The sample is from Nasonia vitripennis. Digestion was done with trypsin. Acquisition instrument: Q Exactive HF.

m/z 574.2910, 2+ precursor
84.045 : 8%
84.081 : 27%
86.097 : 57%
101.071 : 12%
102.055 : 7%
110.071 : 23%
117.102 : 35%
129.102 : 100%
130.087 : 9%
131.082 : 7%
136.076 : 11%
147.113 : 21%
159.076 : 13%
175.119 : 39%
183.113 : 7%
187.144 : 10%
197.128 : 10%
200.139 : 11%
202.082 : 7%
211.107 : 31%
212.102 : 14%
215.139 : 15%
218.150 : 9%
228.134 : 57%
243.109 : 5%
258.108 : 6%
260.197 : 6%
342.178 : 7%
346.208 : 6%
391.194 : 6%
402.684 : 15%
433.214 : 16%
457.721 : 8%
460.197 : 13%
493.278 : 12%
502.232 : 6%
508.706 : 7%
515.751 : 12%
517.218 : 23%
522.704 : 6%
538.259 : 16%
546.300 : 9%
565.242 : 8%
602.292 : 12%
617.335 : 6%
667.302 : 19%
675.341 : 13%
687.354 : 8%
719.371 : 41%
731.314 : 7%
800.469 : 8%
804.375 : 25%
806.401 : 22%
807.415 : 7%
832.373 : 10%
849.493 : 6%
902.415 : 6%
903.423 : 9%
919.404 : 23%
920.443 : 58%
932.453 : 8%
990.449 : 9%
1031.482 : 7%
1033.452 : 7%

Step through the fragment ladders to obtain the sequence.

Neutral precursor mass: 1146.567 Da, from m/z 574.2910 at charge 2+.

y-ion ladder, read starting at the C-terminus, from H2O plus a proton (19.018):
y1 147.113: +128.095 = K
y2 218.150: +71.037 = A
y3 346.208: +128.058 = Q
y4 493.278: +147.070 = F
y6 719.371: +226.093 = perhaps E + P (order unknown)
y7 806.401: +87.030 = S
y8 920.443: +114.042 = N
What remains between the final y ion and the whole peptide (MH+)? 227.13 = perhaps A + R, or L/I + N, or Q + V (order unknown)

The b ions, taken from the N-terminus, build up from a proton (1.007):
b2 228.134: +227.127 = perhaps A + R, or L/I + N, or Q + V (order unknown)
b3 342.178: +114.044 = N

Partial sequence: <227.127>NS<226.093>FQAK.

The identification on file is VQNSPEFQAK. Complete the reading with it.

- VQ: calculated 227.127, observed 227.127
- PE: calculated 226.095, observed 226.093
Peptide mass: 1146.567 Da (calculated).

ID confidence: 0.99
Ions assigned: 84.045 [immonium E-H2O] | 84.081 [immonium K-NH3] | 101.071 [immonium Q] | 102.055 [immonium E] | 129.102 [y1-H2O] | 130.087 [y1-NH3] | 147.113 [y1] | 200.139 [a2] | 211.107 [b2-NH3] | 218.150 [y2] | 228.134 [b2] | 342.178 [b3] | 346.208 [y3] | 493.278 [y4] | 502.232 [int(PEFQ)] | 515.751 [y9-H2O++] | 719.371 [y6] | 806.401 [y7] | 903.423 [y8-NH3] | 920.443 [y8] | 1031.482 [y9-NH3]